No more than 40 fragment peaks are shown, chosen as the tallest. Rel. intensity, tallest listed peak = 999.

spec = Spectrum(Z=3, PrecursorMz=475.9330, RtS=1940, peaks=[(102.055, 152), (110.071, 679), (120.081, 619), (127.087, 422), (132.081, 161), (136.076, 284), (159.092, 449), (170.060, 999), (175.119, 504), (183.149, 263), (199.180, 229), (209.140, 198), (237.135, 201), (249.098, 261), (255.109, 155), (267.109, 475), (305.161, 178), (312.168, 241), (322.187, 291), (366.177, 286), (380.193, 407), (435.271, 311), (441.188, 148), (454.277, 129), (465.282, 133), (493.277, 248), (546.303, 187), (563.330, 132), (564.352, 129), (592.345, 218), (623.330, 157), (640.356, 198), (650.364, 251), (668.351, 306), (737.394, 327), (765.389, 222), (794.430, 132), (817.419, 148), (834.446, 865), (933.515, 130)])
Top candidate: LLEHVPSSQIFR
Assignment confidence: 99%
Mods: none | Formula: C65H104N18O18 | Calculated monoisotopic mass: 1424.7776 Da | Precursor mass error: -0.3 ppm | Source protein: RNA helicase (O3P69_009134, A0AAW0TAG5) | Residues: 498-509 | Species: Scylla paramamosain | Observed mass: 1424.777 Da | Order not fixed by the main ion series: L1-H4
Interpreted peaks: y7 = 834.45, imm. H = 110.07, imm. F = 120.08, y1 = 175.12, int. EH = 267.11, int. LEH = 380.19, y6 = 737.39, y3 = 435.27, y2 = 322.19, int. EHV = 366.18, int. EH-H2O = 249.10, y5 = 650.36, b4 = 493.28, a2 = 199.18, b5 = 592.35, int. HV = 237.14, int. HV-CO = 209.14, y4-NH3 = 546.30, y2-NH3 = 305.16, imm. E = 102.06, y7-NH3 = 817.42, a4 = 465.28, y4 = 563.33, y8 = 933.52, a5 = 564.35

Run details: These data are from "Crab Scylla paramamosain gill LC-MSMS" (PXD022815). This one is from Scylla paramamosain. Label-free proteomics of mud crab gills to study responses to low (5 ppt) and high (33 ppt) salinity compared with 25 ppt control, after 6 hours and 10 days of exposure. Three individuals per group were sampled. Digested with trypsin. Precursors were fragmented using HCD; instrument: Orbitrap Fusion Lumos.